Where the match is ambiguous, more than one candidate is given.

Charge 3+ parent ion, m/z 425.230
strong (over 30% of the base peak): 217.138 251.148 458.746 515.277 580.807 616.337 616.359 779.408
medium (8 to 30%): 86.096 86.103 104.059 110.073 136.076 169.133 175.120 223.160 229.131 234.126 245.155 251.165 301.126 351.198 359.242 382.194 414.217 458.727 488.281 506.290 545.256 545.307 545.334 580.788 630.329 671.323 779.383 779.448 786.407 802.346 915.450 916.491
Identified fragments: 175.120: y1 +R, 359.242: y3 +LA, 488.281: y4 +E, 545.307: y5 +G, 616.337: y6 +A, 779.408: y7 +Y, 916.491: y8 +H, 458.727: y8²⁺, 515.277: y9²⁺ +L, 580.807: y10²⁺ +M, 786.407: b7, 915.450: b8 +E, 229.131: y2-NH3, 506.290: y9-H2O²⁺, 217.138: a2, 223.160: internal LH-CO, 251.148: internal LH, 301.126: internal HY, 382.194: internal MLH, 414.217: internal LHY, 545.256: internal MLHY, 86.096: L/I immonium, 110.073: H immonium, 136.076: Y immonium
Best match: LMLHYAGELAR (confident, 99%)
Mods: none
Protein's organism: Helicobacter pylori
Measured neutral mass: 1272.668 Da

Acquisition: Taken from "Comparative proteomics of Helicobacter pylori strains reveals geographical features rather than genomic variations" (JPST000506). Experimental condition: organism: Helicobacter pylori. For digestion, trypsin was used.